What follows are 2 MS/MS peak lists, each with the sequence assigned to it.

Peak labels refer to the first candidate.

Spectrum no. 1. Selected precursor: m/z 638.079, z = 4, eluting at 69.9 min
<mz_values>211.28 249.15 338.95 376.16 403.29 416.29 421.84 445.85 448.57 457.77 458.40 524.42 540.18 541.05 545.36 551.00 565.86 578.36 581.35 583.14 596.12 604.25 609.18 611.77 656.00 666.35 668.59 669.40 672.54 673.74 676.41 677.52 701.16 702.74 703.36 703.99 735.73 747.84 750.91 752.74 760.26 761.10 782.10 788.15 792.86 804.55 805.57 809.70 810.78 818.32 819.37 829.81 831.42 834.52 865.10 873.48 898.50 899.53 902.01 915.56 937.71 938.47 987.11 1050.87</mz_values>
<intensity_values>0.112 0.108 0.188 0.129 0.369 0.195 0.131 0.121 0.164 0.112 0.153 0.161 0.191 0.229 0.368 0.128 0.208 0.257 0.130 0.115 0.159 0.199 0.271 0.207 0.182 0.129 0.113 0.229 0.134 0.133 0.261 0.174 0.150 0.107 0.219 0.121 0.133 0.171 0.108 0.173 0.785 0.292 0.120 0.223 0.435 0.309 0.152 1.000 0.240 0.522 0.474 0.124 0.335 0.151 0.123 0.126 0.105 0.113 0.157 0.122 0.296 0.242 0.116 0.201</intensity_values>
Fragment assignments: 416.29: y3 +QLR, 545.36: y4 +E, 676.41: y5 +M, 804.55: y6 +Q, 672.54: y11^2, 831.42: b7, 703.36: b12^2, 760.26: b13^2 +L, 809.70: b14^2 +V, 873.48: b15^2 +Q, 937.71: b16^2 +Q, 805.57: y6 isotope
Candidate sequences:
1. RVEPYGENFNKALVQQMEQLR, 99%
Chemical formula: C111H177N33O34S; Monoisotopic mass: 2548.2856 Da; Backbone bonds with an ion: 9 of 20; From protein: Apolipoprotein A-IV (APOA4, P06727); Protein's organism: Homo sapiens; Observed mass: 2548.287 Da; Residues whose order the peaks leave open: R1-E7, N8-N10, K11-A12, Q19-R21

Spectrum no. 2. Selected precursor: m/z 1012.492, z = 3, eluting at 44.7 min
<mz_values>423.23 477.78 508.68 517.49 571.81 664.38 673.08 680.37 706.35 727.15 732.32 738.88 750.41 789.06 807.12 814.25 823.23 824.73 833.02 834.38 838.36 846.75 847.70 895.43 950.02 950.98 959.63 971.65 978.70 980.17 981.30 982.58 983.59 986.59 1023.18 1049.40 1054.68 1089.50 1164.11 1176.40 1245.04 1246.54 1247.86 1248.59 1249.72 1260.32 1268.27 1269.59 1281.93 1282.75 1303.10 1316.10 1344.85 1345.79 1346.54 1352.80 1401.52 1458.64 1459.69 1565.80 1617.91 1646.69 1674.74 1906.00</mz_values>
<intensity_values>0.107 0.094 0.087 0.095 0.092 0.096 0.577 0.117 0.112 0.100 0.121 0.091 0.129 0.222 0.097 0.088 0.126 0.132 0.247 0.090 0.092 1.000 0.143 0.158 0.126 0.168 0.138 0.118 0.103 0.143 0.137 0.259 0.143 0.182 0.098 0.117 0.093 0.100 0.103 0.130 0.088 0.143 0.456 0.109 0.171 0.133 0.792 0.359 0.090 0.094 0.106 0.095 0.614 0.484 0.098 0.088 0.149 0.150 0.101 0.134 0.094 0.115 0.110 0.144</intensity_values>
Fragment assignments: 1247.86: y11, 1344.85: y12 +P, 673.08: y12^2, 1906.00: y17, 1089.50: y19^2 +RD, 1268.27: y22^2 +PTC[Carbamidomethyl], 1346.54: y23^2 +R, 508.68: b8^2, 846.75: b14^2, 738.88: b19^3, 1281.93: b22^2 +NAY, 1345.79: y12 isotope
Candidate sequences:
1. WTGRPTC[Carbamidomethyl]RDTSC[Carbamidomethyl]VNPPTVQNAYIVSR, 90%
Chemical formula: C128H203N41O41S2; Monoisotopic mass: 3034.4502 Da; Backbone bonds with an ion: 9 of 25; From protein: Complement factor H (CFH, P08603); Protein's organism: Homo sapiens; Observed mass: 3034.454 Da; Residues whose order the peaks leave open: W1-G3, P5-C7, T10-N14, P16-Q19, N20-Y22, I23-R26

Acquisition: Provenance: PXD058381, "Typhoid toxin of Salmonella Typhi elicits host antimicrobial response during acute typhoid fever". The sample was obtained from Homo sapiens. Plasma immunodepleted of 14 abundant proteins (MARS-14), acetone precipitated, S-Trap trypsin digestion; nanoLC (125 min gradient, C18) on Orbitrap Elite, label-free quantification with MaxQuant. Recorded for this sample: material: blood plasma, immunodepleted of 14 abundant proteins. Proteolytic enzyme: trypsin. Setup: LTQ Orbitrap Elite, CID. Fragment masses are of low resolution, good to about 0.5 m/z.